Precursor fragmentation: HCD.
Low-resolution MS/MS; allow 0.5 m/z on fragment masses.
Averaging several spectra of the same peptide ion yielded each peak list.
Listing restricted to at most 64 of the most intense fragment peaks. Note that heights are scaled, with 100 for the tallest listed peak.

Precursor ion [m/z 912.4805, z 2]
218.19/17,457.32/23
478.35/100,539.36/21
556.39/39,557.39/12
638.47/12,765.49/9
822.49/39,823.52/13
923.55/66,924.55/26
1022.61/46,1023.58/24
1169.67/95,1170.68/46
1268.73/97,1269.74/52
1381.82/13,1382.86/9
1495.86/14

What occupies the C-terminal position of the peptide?
Lysine (K)

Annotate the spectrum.
y2+ = 218.19; y4+ = 478.35; y7+ = 765.49; y8+ = 822.49; y9+ = 923.55; y10+ = 1022.61; y11+ = 1169.67; y12+ = 1268.73; y13+ = 1381.82; y14+ = 1495.86; b5+ = 556.39; b5-NH3+ = 539.36; b6-NH3+ = 638.47; b5+ 13C = 557.39; y8+ 13C = 823.52; y9+ 13C = 924.55; y10+ 13C = 1023.58; y11+ 13C = 1170.68; y12+ 13C = 1269.74; y13+ 13C = 1382.86

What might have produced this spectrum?
VTQNIVFVTGEASPYAK
Estimated confidence: confident

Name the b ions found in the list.
b5.

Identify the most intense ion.
m/z 478.35 represents y4+, namely the last 4 residues (PYAK), charge 1+.

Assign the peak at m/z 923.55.
The peak at m/z 923.55 is the ion y9+, which here means the last 9 residues (TGEASPYAK), charge 1+.